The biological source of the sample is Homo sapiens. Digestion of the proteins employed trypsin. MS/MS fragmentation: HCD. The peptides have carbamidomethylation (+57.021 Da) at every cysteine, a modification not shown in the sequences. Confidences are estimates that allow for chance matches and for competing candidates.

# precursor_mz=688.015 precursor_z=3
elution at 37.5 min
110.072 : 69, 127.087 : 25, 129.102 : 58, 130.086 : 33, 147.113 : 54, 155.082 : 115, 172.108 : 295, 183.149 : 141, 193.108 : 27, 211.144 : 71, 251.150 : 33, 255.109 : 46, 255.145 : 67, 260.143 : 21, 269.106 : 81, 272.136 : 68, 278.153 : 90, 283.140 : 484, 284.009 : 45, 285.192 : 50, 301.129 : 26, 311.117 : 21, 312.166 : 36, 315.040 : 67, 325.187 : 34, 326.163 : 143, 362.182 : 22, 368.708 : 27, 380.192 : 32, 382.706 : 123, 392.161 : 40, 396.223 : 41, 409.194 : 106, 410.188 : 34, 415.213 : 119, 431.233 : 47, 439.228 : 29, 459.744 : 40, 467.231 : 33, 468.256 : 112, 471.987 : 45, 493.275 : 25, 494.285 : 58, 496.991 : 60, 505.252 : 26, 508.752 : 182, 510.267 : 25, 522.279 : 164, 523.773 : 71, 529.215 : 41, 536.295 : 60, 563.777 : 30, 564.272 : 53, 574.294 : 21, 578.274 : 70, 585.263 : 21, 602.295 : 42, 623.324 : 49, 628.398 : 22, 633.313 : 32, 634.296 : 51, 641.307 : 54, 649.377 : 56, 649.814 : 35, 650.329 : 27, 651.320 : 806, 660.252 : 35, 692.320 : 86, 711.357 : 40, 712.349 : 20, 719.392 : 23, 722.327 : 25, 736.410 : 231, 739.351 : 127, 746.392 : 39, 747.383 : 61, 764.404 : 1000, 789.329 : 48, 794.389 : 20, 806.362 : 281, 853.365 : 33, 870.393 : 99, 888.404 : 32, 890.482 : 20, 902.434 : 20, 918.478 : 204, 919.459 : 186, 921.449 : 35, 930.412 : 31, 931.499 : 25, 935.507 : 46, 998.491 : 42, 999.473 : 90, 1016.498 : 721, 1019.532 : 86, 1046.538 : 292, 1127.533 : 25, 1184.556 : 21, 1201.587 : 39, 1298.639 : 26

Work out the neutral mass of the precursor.
The m/z less the proton mass (1.00728), all multiplied by 3, is 2061.023 Da.

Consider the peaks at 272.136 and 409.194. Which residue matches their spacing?
Observed difference: 137.058. Matching residue: histidine (H). Residue mass: 137.059.

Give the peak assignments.
764.404 (b6), 651.320 (b5), 1016.498 (y8), 283.140 (int. PGQ), 1046.538 (b9), 806.362 (y6), 736.410 (a6), 918.478 (b8), 508.752 (y8^2), 522.279 (b4), 326.163 (b5^2), 183.149 (int. LP-CO), 739.351 (int. PLNNYH), 382.706 (b6^2), 415.213 (y3), 155.082 (int. PG), 409.194 (b3), 278.153 (y2), 999.473 (y8-NH3), 692.320 (y5), 269.106 (int. HM), 211.144 (int. LP), 523.773 (b9^2), 578.274 (y4), 110.072 (imm. H), 272.136 (b2), 747.383 (b6-NH3), 536.295 (int. RHLE), 494.285 (a4), 129.102 (y1-H2O), 641.307 (y11-NH3^2), 147.113 (y1), 564.272 (y9-NH3^2), 634.296 (b5-NH3), 623.324 (a5), 789.329 (y6-NH3), 431.233 (b7^2), 255.109 (b2-NH3), 602.295 (int. PLNNY), 396.223 (int. LPGQ), 529.215 (int. NNYH), 459.744 (b8^2), 746.392 (b6-H2O), 1201.587 (y10), 649.814 (y11^2), 325.187 (int. PLN), 130.086 (y1-NH3), 251.150 (int. HL), 380.192 (int. HLE), 633.313 (b5-H2O), 439.228 (int. PLNN), 1298.639 (y11), 301.129 (int. YH), 505.252 (b4-NH3), 493.275 (int. HLEL), 1127.533 (y9-NH3), 127.087 (int. PG-CO), 362.182 (int. HLE-H2O), 260.143 (y2-H2O), 1184.556 (y10-NH3), 890.482 (a8)

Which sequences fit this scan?
DRHLELPGQPLNNYHMK (confident, 99%)

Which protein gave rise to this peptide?
Putative nucleotidyltransferase MAB21L1 (MAB21L1, Q13394), residues 259 to 275; number of other genes with the same peptide: 1.

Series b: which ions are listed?
b2, b3, b4, b5, b6, b7, b8 and b9.

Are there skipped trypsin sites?
The sequence shows 1: after R2.